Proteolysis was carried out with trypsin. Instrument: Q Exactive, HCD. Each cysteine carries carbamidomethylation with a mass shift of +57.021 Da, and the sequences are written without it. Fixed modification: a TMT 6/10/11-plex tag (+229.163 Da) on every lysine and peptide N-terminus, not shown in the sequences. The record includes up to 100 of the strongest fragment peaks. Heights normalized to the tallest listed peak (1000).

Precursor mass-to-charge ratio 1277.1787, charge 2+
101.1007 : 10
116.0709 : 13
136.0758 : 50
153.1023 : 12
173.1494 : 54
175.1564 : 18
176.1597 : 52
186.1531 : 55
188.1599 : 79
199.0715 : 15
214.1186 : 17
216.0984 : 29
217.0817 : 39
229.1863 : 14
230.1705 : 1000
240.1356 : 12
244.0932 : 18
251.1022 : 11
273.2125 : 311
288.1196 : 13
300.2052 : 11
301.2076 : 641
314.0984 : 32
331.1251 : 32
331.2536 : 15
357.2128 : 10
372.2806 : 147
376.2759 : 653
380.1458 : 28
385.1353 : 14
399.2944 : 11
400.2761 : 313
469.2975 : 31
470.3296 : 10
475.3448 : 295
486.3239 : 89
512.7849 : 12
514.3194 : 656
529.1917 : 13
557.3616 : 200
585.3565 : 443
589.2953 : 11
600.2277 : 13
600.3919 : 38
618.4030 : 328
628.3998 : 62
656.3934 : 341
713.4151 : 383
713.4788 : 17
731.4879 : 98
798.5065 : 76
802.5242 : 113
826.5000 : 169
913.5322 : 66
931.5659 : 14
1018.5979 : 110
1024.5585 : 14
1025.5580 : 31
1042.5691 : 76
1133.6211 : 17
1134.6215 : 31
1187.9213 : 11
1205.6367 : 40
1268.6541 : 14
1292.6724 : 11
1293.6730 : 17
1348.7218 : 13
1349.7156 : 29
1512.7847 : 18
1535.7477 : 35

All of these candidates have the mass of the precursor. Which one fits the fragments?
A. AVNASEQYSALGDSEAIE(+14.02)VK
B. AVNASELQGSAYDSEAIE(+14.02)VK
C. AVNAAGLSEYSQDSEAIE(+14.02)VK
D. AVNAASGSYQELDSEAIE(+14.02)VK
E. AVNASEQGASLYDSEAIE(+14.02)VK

Pick C, AVNAAGLSEYSQDSEAIE(+14.02)VK.

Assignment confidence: strong, 90%
Matched peaks: {"whole tag": 230.1705, "b3": 514.3194, "y1": 376.2759, "b1": 301.2076, "b4": 585.3565, "b6": 713.4151, "b5": 656.3934, "y3": 618.4030, "b2": 400.2761, "a1": 273.2125, "y2": 475.3448, "a4": 557.3616, "b7": 826.5000, "a2": 372.2806, "y5": 802.5242, "y7": 1018.5979, "y4": 731.4879, "a3": 486.3239, "a7": 798.5065, "b9": 1042.5691, "b8": 913.5322, "a5": 628.3998, "imm Y": 136.0758, "b10": 1205.6367, "SE internal": 217.0817, "y3-H2O": 600.3919, "b13": 1535.7477, "SQD internal": 331.1251, "SQ internal": 216.0984, "SEY internal": 380.1458, "QD internal": 244.0932, "VN internal": 214.1186, "y4-H2O": 713.4788, "y8": 1133.6211, "b11 isotope": 1293.6730, "SE-H2O internal": 199.0715, "y6": 931.5659, "prec-NH3 2+": 1268.6541, "b9-H2O": 1024.5585, "SEA internal": 288.1196, "y10": 1348.7218, "YS internal": 251.1022, "b11": 1292.6724}